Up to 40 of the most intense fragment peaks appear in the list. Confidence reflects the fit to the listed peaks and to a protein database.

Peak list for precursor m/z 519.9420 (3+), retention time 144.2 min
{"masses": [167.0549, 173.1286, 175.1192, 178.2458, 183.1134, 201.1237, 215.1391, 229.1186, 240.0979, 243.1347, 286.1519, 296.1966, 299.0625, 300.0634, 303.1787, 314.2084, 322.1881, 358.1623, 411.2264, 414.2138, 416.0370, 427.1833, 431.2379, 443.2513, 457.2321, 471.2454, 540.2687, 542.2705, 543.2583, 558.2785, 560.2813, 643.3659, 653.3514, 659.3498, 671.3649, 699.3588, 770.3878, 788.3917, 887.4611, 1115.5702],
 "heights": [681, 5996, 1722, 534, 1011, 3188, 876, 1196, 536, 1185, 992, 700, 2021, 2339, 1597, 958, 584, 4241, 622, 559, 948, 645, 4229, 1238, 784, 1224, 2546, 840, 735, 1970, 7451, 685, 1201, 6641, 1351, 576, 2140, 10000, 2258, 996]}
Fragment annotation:
ion	m/z
a2+	173.1286
y1+	175.1192
b2-H2O+	183.1134
b2+	201.1237
LE-CO internal	215.1391
DL internal	229.1186
LE internal	243.1347
y2-NH3+	286.1519
b3-H2O+	296.1966
y2+	303.1787
b3+	314.2084
LED internal	358.1623
y3-NH3+	414.2138
y3+	431.2379
b4+	443.2513
EDLV internal	457.2321
ILED internal	471.2454
b5-H2O+	540.2687
y4-H2O+	542.2705
y4-NH3+	543.2583
b5+	558.2785
y4+	560.2813
a6+	643.3659
b6-H2O+	653.3514
y5+	659.3498
b6+	671.3649
y6-H2O+	770.3878
y6+	788.3917
y7+	887.4611
y9+	1115.5702
Sequences that fit: {"SILEDLVEVEQQR": "99%"}
PTMs: none | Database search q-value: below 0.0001 | Protein: Signal recognition particle subunit SRP72 (srpa-72, P91240) | Organism: Caenorhabditis elegans

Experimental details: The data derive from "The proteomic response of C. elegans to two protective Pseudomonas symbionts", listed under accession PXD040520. Sampled organism(s): Caenorhabditis elegans. Experimental condition: material: whole body; genotype: wild type; treatment: Pseudomonas lurida MYb11; time: 12 h post L4 (young adult); medium: peptone-free medium plates. Protease: trypsin. How were the spectra acquired? On Orbitrap Fusion Lumos, using HCD.